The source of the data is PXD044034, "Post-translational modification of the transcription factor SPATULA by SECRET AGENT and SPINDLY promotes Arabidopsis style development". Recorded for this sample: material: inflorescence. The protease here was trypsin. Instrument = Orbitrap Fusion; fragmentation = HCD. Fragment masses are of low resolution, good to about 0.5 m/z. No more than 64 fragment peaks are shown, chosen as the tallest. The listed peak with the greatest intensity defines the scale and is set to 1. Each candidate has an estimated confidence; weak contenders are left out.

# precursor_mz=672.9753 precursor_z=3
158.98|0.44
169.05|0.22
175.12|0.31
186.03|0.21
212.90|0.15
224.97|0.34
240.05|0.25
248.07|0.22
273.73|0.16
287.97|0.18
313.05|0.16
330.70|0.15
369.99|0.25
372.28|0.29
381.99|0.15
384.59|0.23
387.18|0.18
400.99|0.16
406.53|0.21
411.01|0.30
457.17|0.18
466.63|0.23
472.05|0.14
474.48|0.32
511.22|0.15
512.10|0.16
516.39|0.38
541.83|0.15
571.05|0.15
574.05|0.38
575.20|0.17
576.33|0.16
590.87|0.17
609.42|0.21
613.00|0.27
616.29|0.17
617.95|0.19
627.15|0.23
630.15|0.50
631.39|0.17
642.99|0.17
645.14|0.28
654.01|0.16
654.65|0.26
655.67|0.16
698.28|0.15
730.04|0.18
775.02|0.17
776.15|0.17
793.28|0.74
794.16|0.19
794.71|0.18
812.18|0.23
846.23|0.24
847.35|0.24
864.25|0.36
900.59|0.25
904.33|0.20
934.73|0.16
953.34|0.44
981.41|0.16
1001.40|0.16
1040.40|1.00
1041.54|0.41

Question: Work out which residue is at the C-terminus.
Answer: Arginine, R.

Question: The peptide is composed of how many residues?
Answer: Residues: 17.

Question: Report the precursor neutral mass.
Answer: Evaluating 3 × (m/z − 1.00728) gives 2015.904 Da.

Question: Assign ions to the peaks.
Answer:
y1	175.12
y2	287.97
y3	387.18
y4	516.39
y5	630.15
y7	953.34
y8	1040.40
b8	864.25
b2-NH3	240.05
b4-NH3	411.01
b5-NH3	574.05
y10²⁺ or b11²⁺	613.00
y6 or b7	793.28
b5-NH3 iso1	575.20
y8 iso1	1041.54

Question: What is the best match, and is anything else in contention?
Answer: {"QQGNYSDAISC[Carbamidomethyl]YNEVLR": "99%"}

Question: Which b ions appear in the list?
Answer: b8.

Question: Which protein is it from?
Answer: Probable UDP-N-acetylglucosamine--peptide N-acetylglucosaminyltransferase SEC (SEC, Q9M8Y0), residues 405 to 421; it is shared, with other genes numbering 3.

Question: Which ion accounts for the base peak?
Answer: The ion observed at m/z 1040.40 is y8. It represents the last 8 residues (SCYNEVLR), charge 1+.